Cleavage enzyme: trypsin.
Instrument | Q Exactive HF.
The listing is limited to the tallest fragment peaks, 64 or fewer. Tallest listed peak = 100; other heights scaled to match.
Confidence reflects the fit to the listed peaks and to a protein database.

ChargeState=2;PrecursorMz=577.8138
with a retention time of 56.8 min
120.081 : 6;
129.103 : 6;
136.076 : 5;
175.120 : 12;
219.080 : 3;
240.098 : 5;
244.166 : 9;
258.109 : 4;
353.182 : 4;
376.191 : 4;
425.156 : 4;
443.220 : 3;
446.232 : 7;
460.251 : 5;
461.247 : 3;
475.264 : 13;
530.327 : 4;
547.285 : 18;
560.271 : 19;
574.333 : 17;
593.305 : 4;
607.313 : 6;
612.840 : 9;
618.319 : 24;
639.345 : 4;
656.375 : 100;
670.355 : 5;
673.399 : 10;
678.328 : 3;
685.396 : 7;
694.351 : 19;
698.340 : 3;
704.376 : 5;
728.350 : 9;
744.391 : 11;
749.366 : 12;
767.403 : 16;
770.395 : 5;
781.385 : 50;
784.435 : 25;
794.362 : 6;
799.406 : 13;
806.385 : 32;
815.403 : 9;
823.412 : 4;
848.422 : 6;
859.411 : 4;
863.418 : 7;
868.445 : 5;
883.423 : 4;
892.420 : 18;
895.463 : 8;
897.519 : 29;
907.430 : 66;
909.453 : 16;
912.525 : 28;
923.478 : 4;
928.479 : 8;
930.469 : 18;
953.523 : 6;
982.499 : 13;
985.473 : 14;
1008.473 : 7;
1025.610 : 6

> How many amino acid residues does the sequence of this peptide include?
Its length is 10 residues.

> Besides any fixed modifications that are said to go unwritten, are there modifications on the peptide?
No.

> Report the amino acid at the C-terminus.
It is arginine (R).

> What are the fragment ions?
y1 175.120 | y4 446.232 | y6 656.375 | y7 784.435 | y8 897.519 | b2 258.109 | y6-NH3 639.345 | y7-NH3 767.403 | b2-H2O 240.098 | b3-H2O 353.182

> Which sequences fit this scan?
EQLQPLAEAR
Est. probability: 99%
Likely interfering peptide: FTTGMAGVTDR, charge 2, m/z 578.28; its peaks: y5 547.285 | y6 618.319 | y7 749.366 | y8 806.385 | y9 907.430